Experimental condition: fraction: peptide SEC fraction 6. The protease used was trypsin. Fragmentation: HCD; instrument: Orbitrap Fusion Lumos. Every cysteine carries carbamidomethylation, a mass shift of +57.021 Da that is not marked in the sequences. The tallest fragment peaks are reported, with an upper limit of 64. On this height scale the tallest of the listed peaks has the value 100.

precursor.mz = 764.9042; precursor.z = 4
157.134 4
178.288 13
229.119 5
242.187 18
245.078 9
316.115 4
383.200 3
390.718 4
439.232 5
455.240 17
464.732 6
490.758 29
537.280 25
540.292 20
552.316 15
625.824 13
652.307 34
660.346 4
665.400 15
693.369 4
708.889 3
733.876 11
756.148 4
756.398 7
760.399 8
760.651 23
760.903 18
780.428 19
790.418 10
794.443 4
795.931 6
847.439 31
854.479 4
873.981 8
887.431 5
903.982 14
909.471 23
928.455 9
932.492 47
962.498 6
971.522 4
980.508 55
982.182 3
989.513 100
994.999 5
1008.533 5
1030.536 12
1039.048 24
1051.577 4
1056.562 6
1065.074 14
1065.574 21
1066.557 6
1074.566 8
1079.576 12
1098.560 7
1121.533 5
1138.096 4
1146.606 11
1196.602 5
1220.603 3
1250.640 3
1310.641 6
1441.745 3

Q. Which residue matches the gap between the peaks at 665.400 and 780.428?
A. A gap of 115.028 fits aspartate (D), residue mass 115.027.

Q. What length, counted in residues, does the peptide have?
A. Length: 28 residues.

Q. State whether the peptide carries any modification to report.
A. The answer is no.

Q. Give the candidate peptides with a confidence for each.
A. HTTVLLDEAVNGLNIRPDGIYIDGTFGR
Conf.: 99%
Not ruled out: none

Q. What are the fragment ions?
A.
ion	m/z
internal LD	229.12
internal DE	245.08
internal DEA	316.12
y7(2+)	383.20
b7(2+)	390.72
b4	439.23
b8(2+)	455.24
y8(2+)	464.73
b9(2+)	490.76
y5	537.28
b10(2+)	540.29
b5	552.32
b12(2+)	625.82
y6	652.31
b6	665.40
y13(2+)	733.88
precursor-H2O(4+)	760.40
precursor-NH3(4+)	760.65
precursor-NH3(4+) iso1	760.90
b7	780.43
y14(2+)	790.42
b15(2+)	795.93
y15(2+)	847.44
b16(2+)	873.98
y16(2+)	903.98
b8	909.47
y8	928.46
y17(2+)	932.49
b9-H2O	962.50
b9	980.51
y18(2+)	989.51
b19(2+)	1008.53
y19-NH3(2+)	1030.54
y19(2+)	1039.05
a10	1051.58
b20-NH3(2+)	1056.56
b20(2+)	1065.07
b20(2+) iso1	1065.57
y20(2+)	1074.57
b10	1079.58
y10	1098.56
b21-NH3(2+)	1138.10
b21(2+)	1146.61
y22(2+)	1196.60
b12	1250.64
y12	1310.64
b27(2+)	1441.75

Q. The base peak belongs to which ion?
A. m/z 989.513 = y18(2+); the last 18 residues (NGLNIRPDGIYIDGTFGR), charge 2+.

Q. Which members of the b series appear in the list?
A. b4, b5, b6, b7, b8, b9, b10, b12, b15, b16, b19, b20, b21 and b27.

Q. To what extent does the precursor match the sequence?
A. theoretical_mz=764.9005; error=+4.9 ppm.

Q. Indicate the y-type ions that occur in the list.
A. y5, y6, y7, y8, y10, y12, y13, y14, y15, y16, y17, y18, y19, y20 and y22.